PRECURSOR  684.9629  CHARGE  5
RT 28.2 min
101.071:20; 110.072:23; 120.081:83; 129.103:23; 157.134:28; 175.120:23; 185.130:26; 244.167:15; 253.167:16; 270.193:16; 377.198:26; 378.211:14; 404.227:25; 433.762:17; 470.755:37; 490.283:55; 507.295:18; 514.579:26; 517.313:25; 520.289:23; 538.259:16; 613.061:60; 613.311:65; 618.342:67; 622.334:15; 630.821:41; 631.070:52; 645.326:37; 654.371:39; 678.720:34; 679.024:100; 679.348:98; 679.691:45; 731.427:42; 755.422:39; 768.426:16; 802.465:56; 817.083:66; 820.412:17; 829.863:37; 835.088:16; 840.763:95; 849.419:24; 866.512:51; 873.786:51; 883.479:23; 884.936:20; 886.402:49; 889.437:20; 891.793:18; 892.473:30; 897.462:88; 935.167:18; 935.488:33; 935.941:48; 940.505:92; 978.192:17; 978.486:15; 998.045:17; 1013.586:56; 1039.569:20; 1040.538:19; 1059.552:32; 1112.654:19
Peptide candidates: {"QGRPDEAREHLHDALLRNPQDAVALQLMAR": "90%"}
Modifications: none; Chemical formula: C144H238N50O45S; Theoretical neutral mass: 3419.7593 Da; Error: +5.5 ppm; Bond coverage: 12 of 29; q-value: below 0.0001; Source protein: TPR/GGDEF domain protein (DVU_2763, Q727U1); Neutral mass: 3419.778 Da; Residues whose order the peaks leave open: Q1-L11, L15-D21, M28-A29
Annotated peaks: 101.07 a1 | 110.07 imm. H | 175.12 y1 | 377.20 y3 | 490.28 y4 | 514.58 b13+++ | 538.26 b14+++ | 618.34 y5 | 645.33 b11++ | 731.43 y6 | 802.47 y7 | 817.08 b21+++ | 840.76 b22+++ | 873.79 b23+++ | 897.46 b24+++ | 935.17 b25+++ | 998.05 y18++

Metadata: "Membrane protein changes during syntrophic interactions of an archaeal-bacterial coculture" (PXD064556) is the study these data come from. The study covers Nitratidesulfovibrio vulgaris str. Hildenborough and Methanococcus maripaludis S2. Sample conditions: material: whole cells; medium: CCMA medium, anaerobic, 37 °C; time: stationary phase. Proteolysis was carried out with trypsin. The instrument in this experiment was Orbitrap Exploris 480; ions were fragmented by HCD.